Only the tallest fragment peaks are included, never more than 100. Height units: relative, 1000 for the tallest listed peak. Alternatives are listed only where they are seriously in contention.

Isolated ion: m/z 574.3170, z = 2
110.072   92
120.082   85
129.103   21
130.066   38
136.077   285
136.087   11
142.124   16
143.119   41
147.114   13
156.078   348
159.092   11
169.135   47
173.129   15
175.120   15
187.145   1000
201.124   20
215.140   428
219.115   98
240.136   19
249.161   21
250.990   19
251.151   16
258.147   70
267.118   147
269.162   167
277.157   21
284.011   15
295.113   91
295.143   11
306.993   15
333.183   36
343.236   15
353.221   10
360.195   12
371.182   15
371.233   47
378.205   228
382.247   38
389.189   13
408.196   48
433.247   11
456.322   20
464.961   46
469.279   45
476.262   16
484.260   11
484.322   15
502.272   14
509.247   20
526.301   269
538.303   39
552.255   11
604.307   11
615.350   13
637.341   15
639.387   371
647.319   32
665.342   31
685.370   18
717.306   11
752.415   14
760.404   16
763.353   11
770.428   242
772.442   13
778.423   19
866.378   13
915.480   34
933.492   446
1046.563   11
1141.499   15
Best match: TLYMLGSLLH
Reliability: 99%
PTMs: none | Error: +7.6 ppm | Share of listed intensity explained: 83% | Bond coverage: 8 of 9 | Taxon: Homo sapiens
Interpreted peaks: 187.145 a(2), 933.492 y(8), 215.140 b(2), 639.387 y(6), 156.078 y(1), 136.077 Y immonium, 526.301 y(5), 770.428 y(7), 378.205 b(3), 269.162 y(2), 267.118 int. YM-CO, 110.072 H immonium, 295.113 int. YM, 258.147 int. LGS, 408.196 int. LYM, 371.233 int. LGSL, 469.279 y(4), 382.247 y(3), 915.480 y(8)-H2O, 249.161 int. LY-CO, 277.157 int. LY, 201.124 int. SL, 509.247 b(4), 240.136 int. LGS-H2O, 251.151 y(2)-H2O, 173.129 int. SL-CO, 752.415 y(7)-H2O, 389.189 int. MLGS, 360.195 b(3)-H2O

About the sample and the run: Organism(s): Homo sapiens. Dissociation method: HCD.